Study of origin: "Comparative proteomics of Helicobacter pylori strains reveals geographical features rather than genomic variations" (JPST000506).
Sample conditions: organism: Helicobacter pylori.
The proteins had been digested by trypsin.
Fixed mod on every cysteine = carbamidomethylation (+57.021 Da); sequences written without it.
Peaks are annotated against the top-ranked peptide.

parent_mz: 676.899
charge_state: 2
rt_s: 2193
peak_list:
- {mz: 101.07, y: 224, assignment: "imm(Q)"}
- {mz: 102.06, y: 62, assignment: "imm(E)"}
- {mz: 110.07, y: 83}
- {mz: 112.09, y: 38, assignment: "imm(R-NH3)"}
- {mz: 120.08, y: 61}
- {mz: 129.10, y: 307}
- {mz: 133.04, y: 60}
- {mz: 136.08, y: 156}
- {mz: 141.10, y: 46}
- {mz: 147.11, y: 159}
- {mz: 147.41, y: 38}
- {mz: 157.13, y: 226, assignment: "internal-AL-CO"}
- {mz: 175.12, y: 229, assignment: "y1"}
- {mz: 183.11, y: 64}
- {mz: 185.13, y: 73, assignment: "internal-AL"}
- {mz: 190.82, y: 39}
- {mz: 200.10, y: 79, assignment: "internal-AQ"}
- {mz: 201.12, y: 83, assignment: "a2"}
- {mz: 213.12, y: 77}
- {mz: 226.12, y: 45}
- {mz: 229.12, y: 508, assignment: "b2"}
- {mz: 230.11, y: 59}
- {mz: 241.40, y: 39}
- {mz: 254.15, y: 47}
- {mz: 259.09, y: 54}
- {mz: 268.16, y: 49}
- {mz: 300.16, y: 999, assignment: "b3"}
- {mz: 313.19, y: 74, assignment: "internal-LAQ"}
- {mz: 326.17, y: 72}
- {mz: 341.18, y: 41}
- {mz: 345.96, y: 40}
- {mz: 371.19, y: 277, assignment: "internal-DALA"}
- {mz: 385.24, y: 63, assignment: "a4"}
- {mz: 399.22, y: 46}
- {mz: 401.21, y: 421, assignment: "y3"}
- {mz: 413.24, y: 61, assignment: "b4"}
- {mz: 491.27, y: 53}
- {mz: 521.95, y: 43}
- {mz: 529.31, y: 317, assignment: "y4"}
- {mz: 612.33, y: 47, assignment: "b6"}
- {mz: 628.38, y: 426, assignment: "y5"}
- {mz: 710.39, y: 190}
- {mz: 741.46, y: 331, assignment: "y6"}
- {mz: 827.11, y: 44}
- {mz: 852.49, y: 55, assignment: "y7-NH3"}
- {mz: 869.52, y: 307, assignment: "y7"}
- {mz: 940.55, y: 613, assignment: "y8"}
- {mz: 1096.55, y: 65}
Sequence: LDALAQIVKPER, near certain
Elemental formula: C60H105N17O18
Theoretical neutral mass: 1351.7823 Da
Explained intensity: 74%
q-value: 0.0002
Neutral mass: 1351.783 Da
Stretches of unproven order: L1-D2, P10-E11